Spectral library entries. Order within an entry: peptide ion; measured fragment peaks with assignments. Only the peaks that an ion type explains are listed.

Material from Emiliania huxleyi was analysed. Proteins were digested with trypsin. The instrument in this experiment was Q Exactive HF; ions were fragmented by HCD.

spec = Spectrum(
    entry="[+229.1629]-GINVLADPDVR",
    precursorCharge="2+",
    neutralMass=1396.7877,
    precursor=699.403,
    peak_mz=[157.109,158.093,175.119,213.087,230.170,257.161,259.197,274.188,287.192,372.281,400.276,469.241,486.268,486.324,514.319,585.393,613.387,726.472,912.536],
    y=[2,8,29,6,31,9,3,100,10,6,7,2,11,2,16,8,11,5,9],
    assignment=["y1-H2O","y1-NH3","y1","internal DP","intact tag","y2-NH3","a1","y2","b1","a2","b2","y4-NH3","y4","a3","b3","a4","b4","b5","b7"]
)
Probability correct: 0.99

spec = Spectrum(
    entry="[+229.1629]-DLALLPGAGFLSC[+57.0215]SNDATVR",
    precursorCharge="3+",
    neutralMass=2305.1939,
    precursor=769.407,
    peak_mz=[120.081,155.082,158.093,173.129,175.119,201.124,226.119,230.171,274.187,283.140,345.198,375.235,430.287,446.272,458.282,529.319,614.408,642.403,755.487,762.375,1009.437],
    y=[90,49,7,6,39,7,29,80,11,36,23,12,8,23,24,65,10,100,57,8,15],
    assignment=["F immonium","internal PG","y1-NH3","internal LS-CO","y1","internal LS","internal PGA","intact tag","y2","internal PGAG","b1","y3","a2","y4","b2","b3","a4","b4","b5","y7","y9"]
)
Probability correct: 0.99

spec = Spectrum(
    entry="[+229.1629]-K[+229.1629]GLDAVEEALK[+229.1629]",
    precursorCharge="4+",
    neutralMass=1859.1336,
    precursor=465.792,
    peak_mz=[102.055,230.170,376.276,379.270,436.784,472.303,489.360,521.837,560.397,577.355,586.358,650.879],
    y=[12,94,92,4,100,32,30,15,7,4,17,8],
    assignment=["E immonium","intact tag","y1","b3++","b4++","b5++","y2","b6++","y3","b7-H2O++","b7++","b8++"]
)
Probability correct: 0.99